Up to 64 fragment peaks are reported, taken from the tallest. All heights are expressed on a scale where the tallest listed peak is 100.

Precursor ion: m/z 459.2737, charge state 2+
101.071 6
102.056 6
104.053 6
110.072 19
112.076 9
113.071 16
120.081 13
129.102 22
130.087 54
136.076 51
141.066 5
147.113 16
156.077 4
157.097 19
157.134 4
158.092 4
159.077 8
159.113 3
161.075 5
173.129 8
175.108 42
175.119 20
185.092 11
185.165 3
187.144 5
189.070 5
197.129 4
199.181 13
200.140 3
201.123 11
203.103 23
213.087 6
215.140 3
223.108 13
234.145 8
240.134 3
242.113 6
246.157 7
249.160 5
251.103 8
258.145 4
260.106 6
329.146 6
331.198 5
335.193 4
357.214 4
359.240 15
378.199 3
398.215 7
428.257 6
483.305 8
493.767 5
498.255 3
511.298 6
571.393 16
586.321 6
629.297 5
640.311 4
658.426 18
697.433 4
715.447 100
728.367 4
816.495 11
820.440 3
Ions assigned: 158.092 y1-NH3, 175.108 a2, 175.119 y1, 185.092 b2-H2O, 203.103 b2, 240.134 internal GSI-H2O, 242.113 b3-H2O, 246.157 y2, 258.145 internal GSI, 329.146 b4-H2O, 357.214 internal GSIV, 359.240 y3, 571.393 y5, 658.426 y6, 697.433 y7-H2O, 715.447 y7, 816.495 y8
Possible peptides:
1) TTGSIVIAR - 99%
Formula: C39H72N12O13 | Calculated monoisotopic mass: 916.5342 Da | Backbone bonds with an ion: 7 of 8 | Precursor neutral mass: 916.533 Da

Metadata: The specimen is from Homo sapiens. The sample: material: saliva; clinical group: healthy; fraction: 2. Digested with trypsin. MS/MS fragmentation: HCD.